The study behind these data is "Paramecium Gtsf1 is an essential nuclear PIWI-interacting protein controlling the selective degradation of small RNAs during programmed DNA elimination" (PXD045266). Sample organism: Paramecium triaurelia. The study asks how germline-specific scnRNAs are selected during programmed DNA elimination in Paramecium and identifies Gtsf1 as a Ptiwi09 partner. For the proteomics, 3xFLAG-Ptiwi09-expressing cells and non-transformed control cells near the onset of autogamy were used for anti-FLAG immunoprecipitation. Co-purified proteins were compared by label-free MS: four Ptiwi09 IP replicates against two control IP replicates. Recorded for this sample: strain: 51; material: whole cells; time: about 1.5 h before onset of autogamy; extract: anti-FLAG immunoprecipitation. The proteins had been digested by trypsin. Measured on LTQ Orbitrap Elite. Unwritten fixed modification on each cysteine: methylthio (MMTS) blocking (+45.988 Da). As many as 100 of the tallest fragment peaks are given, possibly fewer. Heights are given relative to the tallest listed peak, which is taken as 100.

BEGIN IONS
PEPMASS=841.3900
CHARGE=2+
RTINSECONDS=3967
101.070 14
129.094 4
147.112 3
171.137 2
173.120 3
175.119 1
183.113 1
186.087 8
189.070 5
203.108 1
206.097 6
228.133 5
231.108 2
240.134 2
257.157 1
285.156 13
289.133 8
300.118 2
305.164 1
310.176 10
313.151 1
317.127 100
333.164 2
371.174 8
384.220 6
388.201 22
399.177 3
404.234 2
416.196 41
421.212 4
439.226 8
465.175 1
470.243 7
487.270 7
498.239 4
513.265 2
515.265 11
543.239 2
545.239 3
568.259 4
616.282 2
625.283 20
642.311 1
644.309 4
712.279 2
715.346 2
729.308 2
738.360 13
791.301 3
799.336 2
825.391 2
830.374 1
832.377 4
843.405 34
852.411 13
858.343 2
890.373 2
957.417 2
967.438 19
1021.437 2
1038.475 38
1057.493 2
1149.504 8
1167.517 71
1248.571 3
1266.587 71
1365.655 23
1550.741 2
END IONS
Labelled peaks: nothing assigned
Assignment: unknown
Measured neutral mass: 1680.765 Da